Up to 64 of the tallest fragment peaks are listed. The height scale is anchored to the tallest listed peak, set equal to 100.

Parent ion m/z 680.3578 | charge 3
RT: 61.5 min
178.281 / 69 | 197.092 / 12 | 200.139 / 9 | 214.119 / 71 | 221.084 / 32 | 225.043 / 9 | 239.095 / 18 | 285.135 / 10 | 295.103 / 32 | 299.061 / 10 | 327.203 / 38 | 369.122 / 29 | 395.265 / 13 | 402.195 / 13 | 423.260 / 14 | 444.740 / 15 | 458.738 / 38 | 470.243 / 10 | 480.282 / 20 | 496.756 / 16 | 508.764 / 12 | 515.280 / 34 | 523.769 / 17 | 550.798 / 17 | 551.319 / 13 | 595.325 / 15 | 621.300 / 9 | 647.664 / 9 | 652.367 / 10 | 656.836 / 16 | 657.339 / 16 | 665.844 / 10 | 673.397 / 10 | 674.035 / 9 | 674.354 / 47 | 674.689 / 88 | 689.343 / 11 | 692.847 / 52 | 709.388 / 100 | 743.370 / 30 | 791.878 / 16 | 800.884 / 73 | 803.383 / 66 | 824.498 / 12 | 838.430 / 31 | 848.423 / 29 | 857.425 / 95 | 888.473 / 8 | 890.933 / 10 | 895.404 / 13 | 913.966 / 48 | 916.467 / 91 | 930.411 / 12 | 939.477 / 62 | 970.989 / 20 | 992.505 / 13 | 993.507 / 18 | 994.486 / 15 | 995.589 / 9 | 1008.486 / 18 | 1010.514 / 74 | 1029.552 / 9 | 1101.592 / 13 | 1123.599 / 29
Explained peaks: 423.260 -> y3 +YLK, 480.282 -> y4 +G, 551.319 -> y5 +A, 652.367 -> y6 +T, 709.388 -> y7 +G, 838.430 -> y8 +E, 939.477 -> y9 +T, 470.243 -> y9 2+, 1010.514 -> y10 +A, 1123.599 -> y11 +L, 285.135 -> b2 +FH, 689.343 -> b6, 803.383 -> b7 +N, 402.195 -> b7 2+, 916.467 -> b8 +I, 458.738 -> b8 2+, 1029.552 -> b9 +L, 515.280 -> b9 2+, 550.798 -> b10 2+ +A, 665.844 -> b12 2+ +TE, 992.505 -> y10-H2O, 496.756 -> y10-H2O 2+, 656.836 -> b12-H2O 2+, 888.473 -> a8, 674.354 -> parent-H2O 3+, 674.689 -> parent-NH3 3+, 657.339 -> b12-H2O 2+ 13C
Assignment: FHAIGYNILATEGTAGYLK
Probability correct: 99%
Molecular formula: C95H143N23O27; Theoretical neutral mass: 2038.0524 Da; Share of listed intensity explained: 48%; Cleavages seen: 12 of 18; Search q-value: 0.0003; Precursor neutral mass: 2038.052 Da; Order not fixed by the main ion series: F1-H2, A3-Y6, Y17-K19

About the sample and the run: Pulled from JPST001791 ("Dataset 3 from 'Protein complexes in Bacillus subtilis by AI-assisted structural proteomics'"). Species of origin: Bacillus subtilis subsp. subtilis str. 168. Experimental condition: strain: 168; material: cells, soluble proteome; treatment: in-cell crosslinking with DSSO; extract: crosslinked peptides enriched by cation exchange and size exclusion chromatography. The peptides result from digestion with trypsin. Instrument = Orbitrap Fusion Lumos.